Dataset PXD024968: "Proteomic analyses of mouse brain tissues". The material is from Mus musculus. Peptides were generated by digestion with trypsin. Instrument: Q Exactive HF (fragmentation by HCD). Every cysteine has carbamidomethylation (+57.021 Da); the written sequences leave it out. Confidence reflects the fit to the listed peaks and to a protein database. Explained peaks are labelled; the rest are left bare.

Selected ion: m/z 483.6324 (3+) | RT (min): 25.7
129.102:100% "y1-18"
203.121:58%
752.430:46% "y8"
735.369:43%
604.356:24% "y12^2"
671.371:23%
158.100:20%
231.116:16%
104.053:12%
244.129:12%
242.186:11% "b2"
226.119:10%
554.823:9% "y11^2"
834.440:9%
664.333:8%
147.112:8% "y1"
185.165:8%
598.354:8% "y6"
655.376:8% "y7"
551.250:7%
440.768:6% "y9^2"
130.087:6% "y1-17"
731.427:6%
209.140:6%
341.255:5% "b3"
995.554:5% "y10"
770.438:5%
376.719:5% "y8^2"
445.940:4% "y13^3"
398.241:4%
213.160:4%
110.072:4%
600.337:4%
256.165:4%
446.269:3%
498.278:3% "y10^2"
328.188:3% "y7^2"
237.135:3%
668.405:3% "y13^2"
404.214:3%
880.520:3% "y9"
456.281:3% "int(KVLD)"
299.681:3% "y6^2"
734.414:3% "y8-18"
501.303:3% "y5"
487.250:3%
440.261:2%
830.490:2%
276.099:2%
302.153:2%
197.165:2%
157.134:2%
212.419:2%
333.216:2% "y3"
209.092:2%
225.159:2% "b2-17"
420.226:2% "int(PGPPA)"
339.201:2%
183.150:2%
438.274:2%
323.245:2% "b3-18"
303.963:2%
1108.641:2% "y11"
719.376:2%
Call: LKVLDKPGPPASVK
ID confidence: 99%
Other candidates: none
PTMs: none; Calculated monoisotopic mass: 1447.8762 Da; Mass error: -0.6 ppm; Bonds covered: 11 of 13; Protein's organism: Mus musculus; Residues the ladder does not order: P10-A11, S12-V13
Probably co-isolated: MVALM[Oxidation]QEK, charge 2, m/z 483.24; its peaks: b2 at 231.116, b3 at 302.153, y3 at 404.214, y4 at 551.250, y5 at 664.333, y6 at 735.369, y7 at 834.440